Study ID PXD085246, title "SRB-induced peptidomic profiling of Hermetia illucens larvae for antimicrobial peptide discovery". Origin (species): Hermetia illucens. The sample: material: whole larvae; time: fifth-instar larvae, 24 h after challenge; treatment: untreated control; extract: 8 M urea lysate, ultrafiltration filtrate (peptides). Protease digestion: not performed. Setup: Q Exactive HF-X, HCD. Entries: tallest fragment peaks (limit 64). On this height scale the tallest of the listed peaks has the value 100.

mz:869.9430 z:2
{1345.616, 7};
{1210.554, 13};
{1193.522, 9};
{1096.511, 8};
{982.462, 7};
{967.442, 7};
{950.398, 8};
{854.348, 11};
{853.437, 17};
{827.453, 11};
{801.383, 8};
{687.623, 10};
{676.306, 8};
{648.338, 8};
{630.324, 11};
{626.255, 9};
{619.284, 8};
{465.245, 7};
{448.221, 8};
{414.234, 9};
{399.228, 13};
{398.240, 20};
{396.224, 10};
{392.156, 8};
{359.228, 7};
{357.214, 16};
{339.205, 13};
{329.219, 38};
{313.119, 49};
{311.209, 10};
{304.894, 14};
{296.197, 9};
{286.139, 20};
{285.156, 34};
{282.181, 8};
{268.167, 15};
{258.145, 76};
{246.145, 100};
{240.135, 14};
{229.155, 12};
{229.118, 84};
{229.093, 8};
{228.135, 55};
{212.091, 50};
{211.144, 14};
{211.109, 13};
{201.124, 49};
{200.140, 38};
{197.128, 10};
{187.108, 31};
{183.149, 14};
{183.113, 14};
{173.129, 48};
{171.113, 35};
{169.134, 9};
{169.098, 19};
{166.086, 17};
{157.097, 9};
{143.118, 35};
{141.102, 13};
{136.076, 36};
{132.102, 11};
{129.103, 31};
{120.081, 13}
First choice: SLGVGSFGNYNNLGLNL
Certainty: very strong
Other candidates: -
Modifications: none | Formula: C77H119N21O25 | Calculated mass: 1737.8686 Da | Precursor error: +1.6 ppm | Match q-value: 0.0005 | From protein: Uncharacterized protein (HERILL_LOCUS3987, A0A7R8YPZ6) | Species: Hermetia illucens | Neutral mass: 1737.871 Da
Fragment assignments: Imm-F = 120.081 | internal-GV-28 = 129.103 | y(1) = 132.102 | Imm-Y = 136.076 | internal-LG-28 = 143.118 | internal-GV = 157.097 | internal-LG = 171.113 | a(2) = 173.129 | b(2)-18 = 183.113 | b(2) = 201.124 | y(2)-18 = 228.135 | internal-NN = 229.093 | y(2)-17 = 229.118 | b(3)-18 = 240.135 | y(2) = 246.145 | b(3) = 258.145 | internal-NLG = 285.156 | a(4) = 329.219 | b(4)-18 = 339.205 | b(4) = 357.214 | y(3) = 359.228 | internal-NYN = 392.156 | b(5)-18 = 396.224 | y(4)-18 = 398.240 | y(4)-17 = 399.228 | b(5) = 414.234 | b(7)-18 = 630.324 | b(7) = 648.338 | b(9)-18 = 801.383 | b(10) = 982.462 | b(11) = 1096.511 | b(12)-17 = 1193.522 | b(12) = 1210.554